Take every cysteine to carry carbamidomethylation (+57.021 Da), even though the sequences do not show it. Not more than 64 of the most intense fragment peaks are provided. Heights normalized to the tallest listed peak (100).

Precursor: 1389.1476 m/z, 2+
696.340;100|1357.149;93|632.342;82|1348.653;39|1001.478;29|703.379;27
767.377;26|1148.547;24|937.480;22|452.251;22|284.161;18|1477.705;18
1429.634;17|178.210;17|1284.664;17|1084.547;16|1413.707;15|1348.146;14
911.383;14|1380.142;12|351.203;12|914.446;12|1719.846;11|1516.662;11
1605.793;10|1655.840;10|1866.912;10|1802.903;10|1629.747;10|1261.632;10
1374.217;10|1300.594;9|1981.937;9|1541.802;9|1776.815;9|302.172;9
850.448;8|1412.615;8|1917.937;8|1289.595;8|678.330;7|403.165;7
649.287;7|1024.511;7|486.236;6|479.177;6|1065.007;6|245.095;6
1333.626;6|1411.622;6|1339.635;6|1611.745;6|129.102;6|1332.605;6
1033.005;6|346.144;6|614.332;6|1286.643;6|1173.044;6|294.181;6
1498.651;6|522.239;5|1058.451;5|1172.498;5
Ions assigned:
- y6, 696.34
- precursor-CH4SO^2, 1357.15
- y6-CH4SO, 632.34
- y12, 1348.65
- y9, 1001.48
- y7-CH4SO, 703.38
- y7, 767.38
- y10, 1148.55
- y9-CH4SO, 937.48
- y4, 452.25
- b3-H2O, 284.16
- y13, 1477.71
- b12, 1429.63
- y12-CH4SO, 1284.66
- y10-CH4SO, 1084.55
- y13-CH4SO, 1413.71
- b8, 911.38
- precursor-H2O^2, 1380.14
- y3, 351.20
- y8, 914.45
- y15, 1719.85
- b13, 1516.66
- y14, 1605.79
- y15-CH4SO, 1655.84
- y16, 1866.91
- y16-CH4SO, 1802.90
- b14, 1629.75
- y11, 1261.63
- b11, 1300.59
- y17, 1981.94
- y14-CH4SO, 1541.80
- b15, 1776.82
- b3, 302.17
- y8-CH4SO, 850.45
- b12-NH3, 1412.62
- y17-CH4SO, 1917.94
- y6-H2O, 678.33
- int(PM[Oxidation]TG), 403.17
- b6, 649.29
- int(TDFD), 479.18
- y18^2, 1065.01
- int(PM[Oxidation]), 245.10
- b12-H2O, 1411.62
- b14-H2O, 1611.75
- y1-H2O, 129.10
- y23^2, 1332.61
- y18-CH4SO^2, 1033.01
- int(PM[Oxidation]T), 346.14
- y20^2, 1173.04
- y2, 294.18
- b13-H2O, 1498.65
- b9, 1058.45
- b10, 1172.50
Suggested sequence: ISTMTDFDFNKESLFSFAPM[Oxidation]TGFK (99%)
Modifications: oxidation on M20; Molecular formula: C127H185N27O39S2; Monoisotopic mass: 2776.2764 Da; Precursor mass error: +1.5 ppm; Share of listed intensity explained: 91%; Bond coverage: 19 of 23; Neutral mass: 2776.281 Da

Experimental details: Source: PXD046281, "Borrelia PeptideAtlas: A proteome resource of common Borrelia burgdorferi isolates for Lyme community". The sample analysed here came from Borreliella burgdorferi. Sample details: run type: fraction series; strain: B31-5A4; extract: total proteome, high pH reversed-phase fractionation; fraction: fraction 12.